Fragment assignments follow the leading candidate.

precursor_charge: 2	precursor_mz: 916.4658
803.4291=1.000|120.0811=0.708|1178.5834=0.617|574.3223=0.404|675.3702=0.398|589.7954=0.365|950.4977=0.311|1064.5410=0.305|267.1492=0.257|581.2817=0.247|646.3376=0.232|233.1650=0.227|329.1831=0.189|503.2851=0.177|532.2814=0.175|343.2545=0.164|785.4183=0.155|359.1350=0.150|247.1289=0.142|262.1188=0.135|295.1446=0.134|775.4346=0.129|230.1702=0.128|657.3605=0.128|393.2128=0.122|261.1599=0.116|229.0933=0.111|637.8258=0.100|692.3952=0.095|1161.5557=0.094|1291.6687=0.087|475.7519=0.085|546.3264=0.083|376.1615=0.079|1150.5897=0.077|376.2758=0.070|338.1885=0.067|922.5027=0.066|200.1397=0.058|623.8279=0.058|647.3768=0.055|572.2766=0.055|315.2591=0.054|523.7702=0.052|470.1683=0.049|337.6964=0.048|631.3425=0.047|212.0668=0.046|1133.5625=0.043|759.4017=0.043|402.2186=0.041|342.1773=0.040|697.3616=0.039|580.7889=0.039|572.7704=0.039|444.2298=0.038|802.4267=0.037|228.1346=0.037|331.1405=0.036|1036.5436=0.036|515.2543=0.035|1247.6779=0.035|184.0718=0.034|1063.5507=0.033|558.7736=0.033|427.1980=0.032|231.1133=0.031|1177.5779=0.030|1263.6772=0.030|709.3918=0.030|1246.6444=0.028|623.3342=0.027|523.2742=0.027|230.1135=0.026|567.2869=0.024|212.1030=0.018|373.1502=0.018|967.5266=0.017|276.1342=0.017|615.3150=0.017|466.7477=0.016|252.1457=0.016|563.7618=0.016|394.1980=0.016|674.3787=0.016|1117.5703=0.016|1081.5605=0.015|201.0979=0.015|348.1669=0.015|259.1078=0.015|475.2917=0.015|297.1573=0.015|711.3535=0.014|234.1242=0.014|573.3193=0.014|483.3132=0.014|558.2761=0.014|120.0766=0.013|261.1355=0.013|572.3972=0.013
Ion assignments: 247.1289 is y2 +LD; 394.1980 is y3 +F; 343.2545 is b1 +[TMT6plex]-L; 503.2851 is b2 +C[Carbamidomethyl]; 574.3223 is b3 +A; 675.3702 is b4 +T; 803.4291 is b5 +Q; 950.4977 is b6 +F; 1064.5410 is b7 +N; 1178.5834 is b8 +N; 1291.6687 is b9 +I; 657.3605 is b4-H2O; 785.4183 is b5-H2O; 1161.5557 is b8-NH3; 315.2591 is a1; 475.2917 is a2; 546.3264 is a3; 647.3768 is a4; 775.4346 is a5; 922.5027 is a6; 1036.5436 is a7; 1150.5897 is a8; 1263.6772 is a9; 200.1397 is internal NI-CO; 201.0979 is internal NN-CO; 212.1030 is internal TQ-H2O; 228.1346 is internal NI; 229.0933 is internal NN; 230.1135 is internal TQ; 233.1650 is internal IF-CO; 234.1242 is internal FN-CO; 261.1599 is internal IF; 262.1188 is internal FN; 267.1492 is internal FF-CO; 276.1342 is internal QF; 295.1446 is internal FF; 342.1773 is internal NNI; 376.1615 is internal FNN; 120.0811 is Imm-F; 230.1702 is whole tag
Assignment: [TMT6plex]-LC[Carbamidomethyl]ATQFNNIFFLD
Conf.: very high
Molecular formula: C82[13C]4H127N18[15N]O23S | Calculated mass: 1830.9177 Da | Precursor mass error: -0.4 ppm | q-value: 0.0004 | Order not fixed by the main ion series: L12-D13

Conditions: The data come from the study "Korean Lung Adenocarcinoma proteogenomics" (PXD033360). Sample origin: Homo sapiens. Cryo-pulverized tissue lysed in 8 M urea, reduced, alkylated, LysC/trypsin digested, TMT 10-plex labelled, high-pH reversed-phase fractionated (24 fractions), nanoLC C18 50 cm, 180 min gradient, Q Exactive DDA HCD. The sample: material: lung tissue; clinical group: never-smoker lung adenocarcinoma without EGFR or ALK alteration; extract: tryptic peptides, high-pH reversed-phase fraction, global proteome; fraction: 18. The sample was digested using trypsin. Spectra were recorded on Q Exactive using HCD fragmentation.